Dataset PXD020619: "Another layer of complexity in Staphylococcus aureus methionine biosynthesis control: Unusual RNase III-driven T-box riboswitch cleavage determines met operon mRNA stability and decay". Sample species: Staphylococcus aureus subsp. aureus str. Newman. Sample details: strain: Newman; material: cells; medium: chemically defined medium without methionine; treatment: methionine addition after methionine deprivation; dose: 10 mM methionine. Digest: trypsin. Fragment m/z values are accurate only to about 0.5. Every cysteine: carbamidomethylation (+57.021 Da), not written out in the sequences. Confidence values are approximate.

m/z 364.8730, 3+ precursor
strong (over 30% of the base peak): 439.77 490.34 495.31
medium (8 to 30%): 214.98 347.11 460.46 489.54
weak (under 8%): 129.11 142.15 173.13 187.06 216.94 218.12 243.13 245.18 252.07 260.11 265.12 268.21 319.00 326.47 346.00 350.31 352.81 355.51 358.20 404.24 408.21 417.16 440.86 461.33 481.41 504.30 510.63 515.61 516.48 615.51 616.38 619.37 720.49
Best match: ITAFRDELK - high, 99%
Elemental formula: C49H81N13O15; Theoretical neutral mass: 1091.5975 Da; Precursor error: -0.3 ppm; Bonds covered: 6 of 8; Taxon: Staphylococcus aureus
Assigned peaks: a2 187.06, b2 214.98, y2-NH3 243.13, y2 260.11, b6++ 352.81, y6++ 404.24, b7++ 417.16, y7++ 439.77, y8++ 490.34, y4 504.30